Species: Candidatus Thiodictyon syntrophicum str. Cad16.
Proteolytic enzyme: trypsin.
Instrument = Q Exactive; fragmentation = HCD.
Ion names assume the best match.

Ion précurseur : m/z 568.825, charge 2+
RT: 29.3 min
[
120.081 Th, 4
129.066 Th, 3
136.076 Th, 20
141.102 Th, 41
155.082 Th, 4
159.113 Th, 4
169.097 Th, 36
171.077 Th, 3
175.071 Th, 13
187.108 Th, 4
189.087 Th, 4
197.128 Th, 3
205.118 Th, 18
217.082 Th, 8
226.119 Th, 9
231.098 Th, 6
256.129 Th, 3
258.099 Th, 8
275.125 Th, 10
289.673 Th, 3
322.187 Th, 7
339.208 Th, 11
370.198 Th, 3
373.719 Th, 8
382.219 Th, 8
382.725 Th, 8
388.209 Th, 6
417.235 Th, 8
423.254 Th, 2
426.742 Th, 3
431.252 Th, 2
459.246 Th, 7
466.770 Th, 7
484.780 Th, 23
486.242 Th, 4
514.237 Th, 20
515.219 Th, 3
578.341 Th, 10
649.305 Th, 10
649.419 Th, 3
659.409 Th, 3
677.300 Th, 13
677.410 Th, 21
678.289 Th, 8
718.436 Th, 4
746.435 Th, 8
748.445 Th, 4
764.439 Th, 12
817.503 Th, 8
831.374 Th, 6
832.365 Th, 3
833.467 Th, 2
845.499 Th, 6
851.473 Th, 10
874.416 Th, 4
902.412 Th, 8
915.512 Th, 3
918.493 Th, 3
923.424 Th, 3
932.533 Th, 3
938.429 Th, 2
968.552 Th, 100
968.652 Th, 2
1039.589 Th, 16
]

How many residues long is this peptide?
A total of 11 residues.

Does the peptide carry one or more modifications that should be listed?
No modification to report.

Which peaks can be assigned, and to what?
{"a2+": 141.102, "b2+": 169.097, "internal SS": 175.071, "y2-H2O+": 187.108, "internal PV": 197.128, "y2+": 205.118, "internal PQ": 226.119, "b7++": 373.719, "internal PQR": 382.219, "b8++": 423.254, "b9++": 466.770, "y9++": 484.780, "internal PQRPV": 578.341, "internal PQRPVV": 677.410, "a7+": 718.436, "b7+": 746.435, "a8+": 817.503, "b8+": 845.499, "b9-NH3+": 915.512, "b9+": 932.533, "y9+": 968.552, "y10+": 1039.589}

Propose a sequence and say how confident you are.
#1 PAPQRPVVSSV (98%)

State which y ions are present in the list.
y2, y9 and y10.

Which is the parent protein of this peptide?
Magnesium-protoporphyrin IX monomethyl ester anaerobic oxidative cyclase (THSYN_31385, A0A2K8UIS9), residues 543 to 553.

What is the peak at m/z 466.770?
The ion observed at m/z 466.770 is b9++. It represents the first 9 residues (PAPQRPVVS), charge 2+.